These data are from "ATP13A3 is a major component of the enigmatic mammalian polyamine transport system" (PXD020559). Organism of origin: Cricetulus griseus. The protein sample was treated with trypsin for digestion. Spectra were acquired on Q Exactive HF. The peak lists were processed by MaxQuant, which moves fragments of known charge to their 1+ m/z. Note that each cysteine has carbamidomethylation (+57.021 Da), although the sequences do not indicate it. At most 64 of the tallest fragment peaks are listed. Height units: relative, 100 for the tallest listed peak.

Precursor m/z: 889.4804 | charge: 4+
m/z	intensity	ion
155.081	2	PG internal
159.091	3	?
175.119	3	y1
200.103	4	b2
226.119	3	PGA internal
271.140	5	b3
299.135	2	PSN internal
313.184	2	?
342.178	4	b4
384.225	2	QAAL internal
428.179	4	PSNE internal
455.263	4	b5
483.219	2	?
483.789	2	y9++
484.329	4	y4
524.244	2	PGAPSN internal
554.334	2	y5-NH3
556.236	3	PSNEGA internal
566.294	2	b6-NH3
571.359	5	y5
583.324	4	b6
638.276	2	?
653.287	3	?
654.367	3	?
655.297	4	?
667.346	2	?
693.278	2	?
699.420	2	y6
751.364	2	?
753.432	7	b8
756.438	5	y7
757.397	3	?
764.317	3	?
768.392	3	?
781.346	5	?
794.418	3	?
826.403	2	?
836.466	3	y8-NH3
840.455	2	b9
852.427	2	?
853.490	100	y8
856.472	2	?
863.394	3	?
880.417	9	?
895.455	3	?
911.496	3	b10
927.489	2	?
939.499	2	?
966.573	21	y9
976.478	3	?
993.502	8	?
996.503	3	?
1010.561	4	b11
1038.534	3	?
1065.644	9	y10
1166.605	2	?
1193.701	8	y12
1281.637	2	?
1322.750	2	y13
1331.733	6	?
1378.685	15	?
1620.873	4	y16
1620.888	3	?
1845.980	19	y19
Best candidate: AQAALQAVSAVQSGNLSLPGAPSNEGAVLPGQSPVLR
Confidence: very high
Mods: none | Monoisotopic mass: 3553.8853 Da | Precursor mass error: +2.0 ppm | Share of listed intensity explained: 68% | Cleavages seen: 21 of 36 | Measured neutral mass: 3553.892 Da | Stretches of unproven order: A1-Q2, A7-V8, Q12-L18, P19-A21, P22-N24, G26-A27, P34-L36